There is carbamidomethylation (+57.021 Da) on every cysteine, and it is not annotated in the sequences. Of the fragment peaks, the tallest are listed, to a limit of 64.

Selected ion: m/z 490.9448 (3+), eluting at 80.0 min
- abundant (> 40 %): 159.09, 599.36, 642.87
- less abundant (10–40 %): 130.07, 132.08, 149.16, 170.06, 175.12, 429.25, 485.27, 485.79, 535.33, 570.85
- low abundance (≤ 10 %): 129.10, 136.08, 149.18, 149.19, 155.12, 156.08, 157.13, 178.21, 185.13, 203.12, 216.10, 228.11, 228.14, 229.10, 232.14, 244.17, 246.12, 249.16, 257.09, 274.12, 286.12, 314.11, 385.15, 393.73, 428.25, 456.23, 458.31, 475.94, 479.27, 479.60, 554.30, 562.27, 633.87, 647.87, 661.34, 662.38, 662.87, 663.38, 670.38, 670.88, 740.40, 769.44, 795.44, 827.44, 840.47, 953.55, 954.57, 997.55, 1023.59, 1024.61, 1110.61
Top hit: WSGAVLAGRDAVLR
P(correct): 99%
Runners-up: none in contention
Molecular formula: C65H107N21O18
Calculated monoisotopic mass: 1469.8103 Da
Precursor error: +1.5 ppm
Share of listed intensity explained: 58%
Backbone bonds with an ion: 9 of 13
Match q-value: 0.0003
Observed mass: 1469.813 Da
Cleavage: one end was not made by the enzyme
Assignments:
157.13: internal LA-CO
159.09: imm(W)
175.12: y1
185.13: internal LA
216.10: internal SGA
228.14: internal GAV
246.12: a2
274.12: b2
393.73: y7^2
429.25: y8^2
458.31: y4
485.27: precursor-NH3^3
485.79: y9^2
535.33: y10^2
570.85: y11^2
599.36: y12^2
633.87: y13-H2O^2
642.87: y13^2
769.44: y7-NH3
840.47: y8-NH3

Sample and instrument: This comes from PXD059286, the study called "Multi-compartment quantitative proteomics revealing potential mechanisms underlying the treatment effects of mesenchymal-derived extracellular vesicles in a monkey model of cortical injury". The biological material was derived from Macaca mulatta. Experimental condition: material: depleted plasma; health: cortical injury of primary motor cortex; time: 14 days after injury (before second infusion). Protein cleavage by trypsin. Data were collected with HCD fragmentation on Orbitrap Fusion Lumos.